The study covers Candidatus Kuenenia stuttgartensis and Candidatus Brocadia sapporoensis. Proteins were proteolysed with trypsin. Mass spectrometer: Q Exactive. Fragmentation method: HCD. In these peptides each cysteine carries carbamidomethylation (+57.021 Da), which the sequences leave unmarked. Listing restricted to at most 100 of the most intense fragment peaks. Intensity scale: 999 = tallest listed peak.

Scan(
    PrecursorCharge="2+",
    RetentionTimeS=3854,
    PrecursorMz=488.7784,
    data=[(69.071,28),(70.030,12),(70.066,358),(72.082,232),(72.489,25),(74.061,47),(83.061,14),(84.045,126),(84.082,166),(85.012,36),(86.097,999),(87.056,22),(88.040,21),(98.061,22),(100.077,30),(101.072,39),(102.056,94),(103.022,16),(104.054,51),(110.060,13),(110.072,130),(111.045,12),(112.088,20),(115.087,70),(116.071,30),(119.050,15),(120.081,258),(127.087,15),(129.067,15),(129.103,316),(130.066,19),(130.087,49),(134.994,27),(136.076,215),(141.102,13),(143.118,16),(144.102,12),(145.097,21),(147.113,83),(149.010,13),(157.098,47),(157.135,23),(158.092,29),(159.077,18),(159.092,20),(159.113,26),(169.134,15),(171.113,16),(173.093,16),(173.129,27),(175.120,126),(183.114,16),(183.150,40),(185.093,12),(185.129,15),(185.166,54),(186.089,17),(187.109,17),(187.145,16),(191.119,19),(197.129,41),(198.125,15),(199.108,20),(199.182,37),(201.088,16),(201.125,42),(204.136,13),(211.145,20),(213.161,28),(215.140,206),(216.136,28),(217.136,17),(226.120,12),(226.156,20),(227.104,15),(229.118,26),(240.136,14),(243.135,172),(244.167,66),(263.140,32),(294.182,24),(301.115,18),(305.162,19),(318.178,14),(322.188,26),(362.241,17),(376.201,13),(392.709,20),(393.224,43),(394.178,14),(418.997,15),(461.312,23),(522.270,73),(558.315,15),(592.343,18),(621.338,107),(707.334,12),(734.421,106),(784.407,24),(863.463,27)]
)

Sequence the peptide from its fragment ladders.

The precursor m/z of 488.7784 at charge 2+ translates to a neutral mass of 975.542 Da.

The y series goes from the C-terminus, and its starting value is water plus a proton (19.018):
y1 175.120: +156.102 = R
y2 322.188: +147.068 = F
y3 393.224: +71.036 = A
y4 522.270: +129.046 = E
y5 621.338: +99.068 = V
y6 734.421: +113.083 = L/I
y7 863.463: +129.042 = E
From the final y ion to the full peptide (MH+): 113.09 = L/I

Assigned peptide LEIVEAFR, theoretical mass 975.539 Da. The ladders do not distinguish L from I.

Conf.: 0.99
Matched peaks:
72.082: imm. V
84.045: imm. E-H2O
86.097: imm. L/I
102.056: imm. E
112.088: imm. R-NH3
120.081: imm. F
158.092: y1-NH3+
173.093: int EA-CO
175.120: y1+
185.166: int IV-CO
201.088: int EA
201.125: int VE-CO
213.161: int IV
215.140: a2+
229.118: int VE
243.135: b2+
305.162: y2-NH3+
322.188: y2+
376.201: y3-NH3+
393.224: y3+
522.270: y4+
621.338: y5+
734.421: y6+
863.463: y7+